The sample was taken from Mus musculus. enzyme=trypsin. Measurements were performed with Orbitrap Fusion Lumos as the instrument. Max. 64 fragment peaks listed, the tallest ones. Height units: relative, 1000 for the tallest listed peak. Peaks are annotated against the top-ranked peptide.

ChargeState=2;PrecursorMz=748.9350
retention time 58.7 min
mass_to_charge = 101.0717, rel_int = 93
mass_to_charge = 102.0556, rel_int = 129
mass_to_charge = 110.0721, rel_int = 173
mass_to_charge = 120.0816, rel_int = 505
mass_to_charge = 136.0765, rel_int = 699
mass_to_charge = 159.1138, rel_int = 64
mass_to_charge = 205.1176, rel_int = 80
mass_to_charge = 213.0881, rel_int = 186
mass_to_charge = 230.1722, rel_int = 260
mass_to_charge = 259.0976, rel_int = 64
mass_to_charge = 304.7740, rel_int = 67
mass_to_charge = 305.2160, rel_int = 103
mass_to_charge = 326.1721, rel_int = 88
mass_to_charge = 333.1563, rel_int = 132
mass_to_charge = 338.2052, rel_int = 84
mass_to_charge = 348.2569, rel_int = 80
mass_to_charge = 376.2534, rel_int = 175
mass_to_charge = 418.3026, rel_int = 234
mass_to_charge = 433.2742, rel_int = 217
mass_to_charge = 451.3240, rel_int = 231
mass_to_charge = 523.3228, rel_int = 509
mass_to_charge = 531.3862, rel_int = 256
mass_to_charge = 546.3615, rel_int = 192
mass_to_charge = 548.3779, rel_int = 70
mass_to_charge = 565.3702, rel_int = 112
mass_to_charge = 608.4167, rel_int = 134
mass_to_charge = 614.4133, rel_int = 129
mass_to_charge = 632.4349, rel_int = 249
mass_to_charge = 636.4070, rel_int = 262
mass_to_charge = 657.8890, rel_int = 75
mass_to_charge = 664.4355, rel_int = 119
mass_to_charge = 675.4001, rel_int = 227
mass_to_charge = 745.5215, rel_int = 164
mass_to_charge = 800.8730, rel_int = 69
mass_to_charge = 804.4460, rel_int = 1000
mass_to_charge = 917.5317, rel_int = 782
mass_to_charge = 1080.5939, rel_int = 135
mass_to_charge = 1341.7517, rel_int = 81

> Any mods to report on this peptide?
Yes, it is modified: a TMTpro tag on the N-terminus.

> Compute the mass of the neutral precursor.
By the relation M = (m/z − 1.00728) × 2, M is 1495.855 Da.

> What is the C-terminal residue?
Residue: valine (V).

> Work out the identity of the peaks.
101.07 [imm. Q] | 102.06 [imm. E] | 136.08 [imm. Y] | 205.12 [y2] | 305.22 [whole tag] | 433.27 [b1] | 546.36 [b2] | 675.40 [b3] | 804.45 [b4] | 917.53 [b5] | 1080.59 [b6]

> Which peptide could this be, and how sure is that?
[+304.2071]-QIEELYLVSV, 99%

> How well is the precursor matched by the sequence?
That is an error of +6.4 ppm, since the calculated m/z is 748.9302.

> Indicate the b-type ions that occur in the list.
b1, b2, b3, b4, b5 and b6.